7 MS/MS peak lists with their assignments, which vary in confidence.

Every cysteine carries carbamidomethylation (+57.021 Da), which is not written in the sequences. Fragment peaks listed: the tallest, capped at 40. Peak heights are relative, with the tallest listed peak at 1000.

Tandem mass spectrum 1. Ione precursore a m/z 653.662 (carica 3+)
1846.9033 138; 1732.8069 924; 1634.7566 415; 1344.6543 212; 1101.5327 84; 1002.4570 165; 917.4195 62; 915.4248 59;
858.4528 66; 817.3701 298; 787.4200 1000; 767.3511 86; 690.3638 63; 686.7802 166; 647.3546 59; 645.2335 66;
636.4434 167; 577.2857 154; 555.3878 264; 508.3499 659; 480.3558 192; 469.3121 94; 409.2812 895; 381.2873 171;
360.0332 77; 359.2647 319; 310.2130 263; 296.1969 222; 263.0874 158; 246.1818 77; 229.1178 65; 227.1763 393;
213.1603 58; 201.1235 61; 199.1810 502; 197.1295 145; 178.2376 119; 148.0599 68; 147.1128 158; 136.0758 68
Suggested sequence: ILVTGMYDSVAPLTEAEK with a sodium ion in place of a proton (+21.982 Da) (unlocalised) (confidence 90%)
Annotated peaks: 136.0758: Y immonium, 147.1128: y1, 199.1810: a2, 201.1235: VT internal, 213.1603: LV internal, 227.1763: b2, 409.2812: b4-H2O, 577.2857: y5, 690.3638: y6, 787.4200: y7, 817.3701: y15²⁺, 858.4528: y8, 915.4248: b8, 1002.4570: b9, 1101.5327: b10, 1344.6543: y12, 1732.8069: y16

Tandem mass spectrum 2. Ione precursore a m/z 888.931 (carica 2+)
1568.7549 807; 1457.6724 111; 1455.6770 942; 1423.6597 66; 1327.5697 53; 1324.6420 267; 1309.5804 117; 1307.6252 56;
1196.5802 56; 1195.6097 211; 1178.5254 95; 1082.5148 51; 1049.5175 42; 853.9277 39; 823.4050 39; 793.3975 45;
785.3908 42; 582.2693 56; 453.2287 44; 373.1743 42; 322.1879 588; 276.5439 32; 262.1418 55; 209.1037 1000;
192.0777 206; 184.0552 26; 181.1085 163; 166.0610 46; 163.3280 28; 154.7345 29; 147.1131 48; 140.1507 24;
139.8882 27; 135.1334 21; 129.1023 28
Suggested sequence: AHIMEIQVNGGTIEDK and a sodium ion in place of a proton (+21.982 Da), position not fixed by the fragments (confidence 90%)
Annotated peaks: 129.1023: y1-H2O, 147.1131: y1, 181.1085: a2, 209.1037: b2, 262.1418: y2, 322.1879: b3, 453.2287: b4, 582.2693: b5, 823.4050: b7, 1082.5148: y10, 1195.6097: y11, 1307.6252: y12-NH3, 1324.6420: y12, 1455.6770: y13, 1568.7549: y14

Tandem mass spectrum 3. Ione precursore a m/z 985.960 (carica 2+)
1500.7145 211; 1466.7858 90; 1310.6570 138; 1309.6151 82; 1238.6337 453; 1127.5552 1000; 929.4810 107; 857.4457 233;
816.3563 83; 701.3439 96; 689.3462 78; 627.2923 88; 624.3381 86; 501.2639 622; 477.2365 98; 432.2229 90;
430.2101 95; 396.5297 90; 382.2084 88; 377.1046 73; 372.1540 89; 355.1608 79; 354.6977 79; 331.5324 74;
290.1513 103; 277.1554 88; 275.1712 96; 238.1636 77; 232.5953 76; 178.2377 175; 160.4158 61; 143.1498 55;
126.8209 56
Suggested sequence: N[+0.9840]GAQVNQMPTLDAEPEQK (confidence 80%); else something else (confidence 20%)
Annotated peaks: 275.1712: y2, 355.1608: PEQ internal, 372.1540: b4, 501.2639: y4, 701.3439: y6, 1127.5552: y10, 1500.7145: y13

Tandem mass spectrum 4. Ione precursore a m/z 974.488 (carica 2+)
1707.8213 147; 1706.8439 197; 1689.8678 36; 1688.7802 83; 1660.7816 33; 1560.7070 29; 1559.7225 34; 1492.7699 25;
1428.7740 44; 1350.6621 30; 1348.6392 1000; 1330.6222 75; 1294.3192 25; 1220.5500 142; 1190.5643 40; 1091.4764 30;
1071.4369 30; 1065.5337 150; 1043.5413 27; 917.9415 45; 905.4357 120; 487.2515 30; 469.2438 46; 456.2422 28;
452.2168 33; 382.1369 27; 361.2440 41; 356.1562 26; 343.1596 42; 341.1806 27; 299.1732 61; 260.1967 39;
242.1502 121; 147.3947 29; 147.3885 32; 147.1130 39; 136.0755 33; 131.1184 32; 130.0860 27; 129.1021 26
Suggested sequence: IQGSTIPADGEVFSYTLK, carrying a sodium ion in place of a proton (+21.982 Da) at an undetermined site (confidence 90%)
Annotated peaks: 129.1021: y1-H2O, 130.0860: y1-NH3, 136.0755: Y immonium, 147.1130: y1, 242.1502: b2, 260.1967: y2, 299.1732: b3, 361.2440: y3, 469.2438: b5-H2O, 487.2515: b5, 905.4357: b9, 917.9415: y17²⁺, 1043.5413: y9, 1190.5643: b12, 1330.6222: y12-H2O, 1348.6392: y12, 1660.7816: a16, 1688.7802: b16

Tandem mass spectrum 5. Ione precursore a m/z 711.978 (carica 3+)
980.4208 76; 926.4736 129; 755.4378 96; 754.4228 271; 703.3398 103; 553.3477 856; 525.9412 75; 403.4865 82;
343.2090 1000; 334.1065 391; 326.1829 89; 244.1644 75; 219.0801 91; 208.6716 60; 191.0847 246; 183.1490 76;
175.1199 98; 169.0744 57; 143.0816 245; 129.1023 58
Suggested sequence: SMDLESDSNNNGDSNPLPAR isolated at M+1 (confidence 90%)
Annotated peaks: 175.1199: y1, 191.0847: a2, 219.0801: b2, 326.1829: y3-NH3, 334.1065: b3, 343.2090: y3, 553.3477: y5, 754.4228: y7, 926.4736: y9

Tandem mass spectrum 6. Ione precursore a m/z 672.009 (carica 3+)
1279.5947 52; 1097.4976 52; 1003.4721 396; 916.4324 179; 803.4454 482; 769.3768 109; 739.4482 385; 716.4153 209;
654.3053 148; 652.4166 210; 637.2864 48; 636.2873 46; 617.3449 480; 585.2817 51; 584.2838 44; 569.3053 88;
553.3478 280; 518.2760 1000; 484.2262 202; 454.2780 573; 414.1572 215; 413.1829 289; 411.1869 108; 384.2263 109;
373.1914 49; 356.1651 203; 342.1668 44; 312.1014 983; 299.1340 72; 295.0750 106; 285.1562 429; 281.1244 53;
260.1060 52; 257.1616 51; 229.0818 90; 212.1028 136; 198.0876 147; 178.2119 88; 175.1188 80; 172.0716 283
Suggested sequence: GNLVNADPNSDLSVVPVM[+15.9949]R isolated at M+1 (confidence 95%); else GNLVNADPNSDLSVVP[+15.9949]VMR isolated at M+1 (confidence 5%)
Annotated peaks, taking the likeliest candidate: 172.0716: b2, 175.1188: y1, 257.1616: a3, 281.1244: PNS-H2O internal, 285.1562: b3, 299.1340: PNS internal, 384.2263: b4, 454.2780: y4-CH4SO, 518.2760: y4, 553.3478: y5-CH4SO, 569.3053: b6, 617.3449: y5, 652.4166: y6-CH4SO, 716.4153: y6, 739.4482: y7-CH4SO, 803.4454: y7, 1097.4976: b11, 1279.5947: b13-H2O

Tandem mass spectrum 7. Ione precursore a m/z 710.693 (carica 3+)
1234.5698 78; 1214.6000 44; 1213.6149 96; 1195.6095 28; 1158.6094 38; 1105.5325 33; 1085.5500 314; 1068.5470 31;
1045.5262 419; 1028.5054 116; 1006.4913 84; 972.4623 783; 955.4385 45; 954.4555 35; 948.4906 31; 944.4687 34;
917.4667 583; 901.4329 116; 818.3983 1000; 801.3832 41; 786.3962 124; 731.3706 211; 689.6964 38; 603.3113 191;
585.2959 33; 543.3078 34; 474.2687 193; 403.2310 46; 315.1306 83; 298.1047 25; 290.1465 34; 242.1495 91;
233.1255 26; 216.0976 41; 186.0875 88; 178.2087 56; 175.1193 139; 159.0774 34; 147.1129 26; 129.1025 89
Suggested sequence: KVTVDNEN[+0.9840]AIQVSQEALDR (confidence 90%); else KVTVDN[+0.9840]ENAIQVSQEALDR (confidence 5%)
Annotated peaks, taking the likeliest candidate: 175.1193: y1, 216.0976: SQ internal, 242.1495: IQ internal, 290.1465: y2, 403.2310: y3, 474.2687: y4, 543.3078: b5, 585.2959: y5-H2O, 603.3113: y5, 731.3706: y6, 786.3962: b7, 801.3832: y7-NH3, 818.3983: y7, 901.4329: b8, 917.4667: y8, 944.4687: a9, 954.4555: b9-H2O, 955.4385: b9-NH3, 972.4623: b9, 1028.5054: y9-NH3, 1045.5262: y9, 1085.5500: b10, 1158.6094: y10, 1195.6095: b11-H2O, 1213.6149: b11

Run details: Species in the dataset: Spodoptera frugiperda and Trichoplusia ni. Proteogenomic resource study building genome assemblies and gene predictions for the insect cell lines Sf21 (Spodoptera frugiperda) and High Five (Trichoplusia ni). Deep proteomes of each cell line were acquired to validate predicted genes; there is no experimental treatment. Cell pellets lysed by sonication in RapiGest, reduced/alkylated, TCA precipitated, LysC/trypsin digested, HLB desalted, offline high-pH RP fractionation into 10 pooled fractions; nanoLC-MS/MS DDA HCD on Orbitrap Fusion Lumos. Proteins were cut into peptides with trypsin. Fragments with a clear isotope pattern were recalculated as singly charged ions.